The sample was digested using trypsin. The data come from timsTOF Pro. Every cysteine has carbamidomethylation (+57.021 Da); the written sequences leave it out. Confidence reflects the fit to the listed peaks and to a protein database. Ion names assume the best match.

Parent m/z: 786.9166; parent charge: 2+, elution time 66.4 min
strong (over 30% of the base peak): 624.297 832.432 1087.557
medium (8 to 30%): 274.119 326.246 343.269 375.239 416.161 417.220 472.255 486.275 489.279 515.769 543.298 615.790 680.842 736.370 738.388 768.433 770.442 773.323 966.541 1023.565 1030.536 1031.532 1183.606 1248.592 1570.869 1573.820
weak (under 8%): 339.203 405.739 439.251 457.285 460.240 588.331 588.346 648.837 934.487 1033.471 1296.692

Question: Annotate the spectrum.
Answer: 375.24 = y3+, 489.28 = y4+, 588.35 = y5+, 832.43 = y7+, 1030.54 = y9+, 515.77 = y9++, 1087.56 = y10+, 624.30 = y11++, 680.84 = y12++, 326.25 = b3+, 486.28 = b4+, 543.30 = b5+, 472.26 = y4-NH3+, 768.43 = y7-CH4SO+, 966.54 = y9-CH4SO+, 1023.57 = y10-CH4SO+, 615.79 = y11-NH3++, 648.84 = y12-CH4SO++, 416.16 = int CGPT

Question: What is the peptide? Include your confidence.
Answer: VLICGPTPM(+15.99)VNSLR, probability 99%

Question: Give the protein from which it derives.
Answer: NADH-cytochrome b5 reductase 1 (cbr1, O74557), residues 264 to 277.